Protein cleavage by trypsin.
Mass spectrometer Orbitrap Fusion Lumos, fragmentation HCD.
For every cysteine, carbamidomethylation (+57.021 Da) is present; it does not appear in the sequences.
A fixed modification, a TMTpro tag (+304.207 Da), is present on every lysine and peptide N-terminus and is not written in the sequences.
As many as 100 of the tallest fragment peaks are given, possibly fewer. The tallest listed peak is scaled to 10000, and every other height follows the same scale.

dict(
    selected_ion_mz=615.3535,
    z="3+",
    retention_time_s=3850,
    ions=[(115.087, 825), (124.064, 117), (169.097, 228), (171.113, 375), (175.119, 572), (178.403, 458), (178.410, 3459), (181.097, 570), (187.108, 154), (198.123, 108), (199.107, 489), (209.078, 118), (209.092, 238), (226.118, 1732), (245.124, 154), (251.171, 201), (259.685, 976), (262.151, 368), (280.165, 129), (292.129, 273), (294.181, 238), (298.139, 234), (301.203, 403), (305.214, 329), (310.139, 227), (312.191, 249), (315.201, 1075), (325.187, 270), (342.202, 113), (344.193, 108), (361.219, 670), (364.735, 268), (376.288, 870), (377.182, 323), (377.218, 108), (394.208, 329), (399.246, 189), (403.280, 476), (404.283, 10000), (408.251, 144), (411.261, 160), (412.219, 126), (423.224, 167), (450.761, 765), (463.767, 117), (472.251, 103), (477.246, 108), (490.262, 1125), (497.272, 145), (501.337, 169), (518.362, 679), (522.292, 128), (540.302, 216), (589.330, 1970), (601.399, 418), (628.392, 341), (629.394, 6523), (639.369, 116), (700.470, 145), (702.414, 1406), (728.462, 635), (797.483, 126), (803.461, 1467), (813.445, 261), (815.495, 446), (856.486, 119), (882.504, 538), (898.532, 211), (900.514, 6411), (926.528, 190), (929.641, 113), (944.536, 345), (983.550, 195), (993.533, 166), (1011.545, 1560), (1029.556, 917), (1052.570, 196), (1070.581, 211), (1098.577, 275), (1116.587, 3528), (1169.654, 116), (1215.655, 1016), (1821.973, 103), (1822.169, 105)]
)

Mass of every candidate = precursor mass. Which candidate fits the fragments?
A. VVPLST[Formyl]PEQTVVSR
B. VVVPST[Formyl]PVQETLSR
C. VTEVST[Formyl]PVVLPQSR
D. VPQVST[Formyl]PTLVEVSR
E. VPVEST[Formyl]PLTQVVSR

D, sequence VPQVST[Formyl]PTLVEVSR. How many b and y ions match? 4 for A, 3 for B, 3 for C, 18 for D and 5 for E.

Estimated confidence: very likely
Fragment ions: 404.283 (b1), 629.394 (b3), 900.514 (y8), 1116.587 (y10), 589.330 (y5), 226.118 (PQ internal), 1011.545 (y9-18), 803.461 (y7), 702.414 (y6), 490.262 (y4), 1215.655 (y11), 1029.556 (y9), 376.288 (a1), 450.761 (y8^2), 361.219 (y3), 728.462 (b4), 175.119 (y1), 181.097 (PT-18 internal), 882.504 (y8-18), 199.107 (PT internal), 815.495 (b5), 601.399 (a3), 171.113 (PT-28 internal), 262.151 (y2), 944.536 (b6), 305.214 (intact tag), 1098.577 (y10-18), 325.187 (PQV internal), 312.191 (PTL internal), 294.181 (PTL-18 internal), 169.097 (VS-18 internal), 540.302 (PTLVE internal), 926.528 (b6-18), 501.337 (b2), 411.261 (PTLV internal), 187.108 (VS internal), 245.124 (y2-17), 700.470 (a4), 797.483 (b5-18), 412.219 (PQVS internal), 639.369 (PTLVEV internal), 342.202 (LVE internal), 198.123 (PQ-28 internal), 344.193 (y3-17), 472.251 (y4-18)